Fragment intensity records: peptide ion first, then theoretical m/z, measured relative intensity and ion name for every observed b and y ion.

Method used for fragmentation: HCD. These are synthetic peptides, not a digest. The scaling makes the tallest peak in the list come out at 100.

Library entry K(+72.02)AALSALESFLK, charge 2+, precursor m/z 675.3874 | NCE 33
(147.113,6) y1;
(260.197,7) y2;
(272.160,43) b2;
(343.198,100) b3;
(407.265,7) y3;
(428.742,1) b8 2+;
(456.282,5) b4;
(494.297,21) y4;
(543.314,1) b5;
(614.351,2) b6;
(623.340,12) y5;
(727.435,1) b7;
(736.424,12) y6;
(807.461,17) y7;
(856.477,1) b8;
(894.493,57) y8;
(1007.577,31) y9;
(1078.614,68) y10;
(1149.651,26) y11

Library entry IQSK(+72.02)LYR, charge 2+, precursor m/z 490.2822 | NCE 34
(175.119,19) y1;
(242.150,10) b2;
(326.195,1) y4 2+;
(329.182,1) b3;
(338.182,13) y2;
(369.711,1) y5 2+;
(403.226,2) b6 2+;
(433.740,1) y6 2+;
(451.266,13) y3;
(529.298,1) b4;
(651.382,10) y4;
(738.414,100) y5;
(866.473,36) y6

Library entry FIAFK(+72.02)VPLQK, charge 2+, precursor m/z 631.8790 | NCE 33
(147.113,46) y1;
(261.160,36) b2;
(275.171,12) y2;
(332.197,15) b3;
(388.255,4) y3;
(466.284,5) y7 2+;
(485.308,100) y4;
(584.377,24) y5;
(784.493,14) y6;
(931.561,11) y7;
(1002.598,31) y8

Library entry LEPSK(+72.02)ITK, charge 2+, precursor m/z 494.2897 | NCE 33
(147.113,5) y1;
(243.134,26) b2;
(248.160,7) y2;
(361.245,6) y3;
(373.226,72) y6 2+;
(561.361,9) y4;
(648.393,27) y5;
(745.445,100) y6

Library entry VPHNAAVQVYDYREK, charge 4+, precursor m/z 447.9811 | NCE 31
(147.113,45) y1;
(197.128,9) b2;
(199.111,3) y4 3+;
(224.619,9) b4 2+;
(260.137,18) b5 2+;
(276.155,12) y2;
(291.808,4) y6 3+;
(295.656,17) b6 2+;
(334.187,7) b3;
(345.190,2) b7 2+;
(355.677,6) y5 2+;
(400.540,2) y9 3+;
(424.219,1) y10 3+;
(432.257,9) y3;
(437.209,37) y6 2+;
(447.898,4) y11 3+;
(486.743,40) y7 2+;
(505.256,6) b13 3+;
(519.267,17) b5;
(531.599,14) y13 3+;
(550.772,19) y8 2+;
(563.950,9) y14 3+;
(590.305,100) b6;
(595.320,53) y4;
(600.306,15) y9 2+;
(635.825,3) y10 2+;
(671.344,5) y11 2+;
(679.330,2) b12 2+;
(689.373,11) b7;
(710.347,38) y5;
(728.365,8) y12 2+;
(796.894,1) y13 2+;
(817.432,9) b8;
(873.410,62) y6;
(972.479,31) y7;
(1100.537,4) y8;
(1199.605,2) y9

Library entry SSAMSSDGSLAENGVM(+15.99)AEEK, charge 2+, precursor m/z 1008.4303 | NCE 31
(147.113,26) y1;
(175.071,11) b2;
(246.108,100) b3;
(276.155,36) y2;
(377.149,35) b4;
(405.198,17) y3;
(464.181,16) b5;
(476.235,39) y4;
(551.213,1) b6;
(623.271,54) y5;
(666.240,5) b7;
(722.339,7) y6;
(723.261,2) b8;
(733.327,1) y14 2+;
(779.360,39) y7;
(810.293,14) b9;
(893.403,60) y8;
(923.378,3) b10;
(994.415,14) b11;
(1022.446,66) y9;
(1093.483,69) y10;
(1206.567,18) y11;
(1293.599,20) y12;
(1350.621,31) y13;
(1465.647,14) y14;
(1552.680,14) y15;
(1639.712,13) y16

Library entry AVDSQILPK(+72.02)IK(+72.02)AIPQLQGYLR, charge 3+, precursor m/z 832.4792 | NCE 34
(171.113,5) b2;
(175.119,21) y1;
(286.140,10) b3;
(288.203,2) y2;
(487.775,9) y8 2+;
(501.230,8) b5;
(508.288,4) y4;
(614.314,11) b6;
(636.346,5) y5;
(727.398,8) b7;
(749.430,9) y6;
(877.489,7) y7;
(885.020,4) y14 2+;
(974.542,100) y8;
(1024.567,2) b9;
(1087.626,11) y9;
(1137.651,3) b10;
(1158.663,12) y10;
(1358.779,7) y11;
(1471.863,6) y12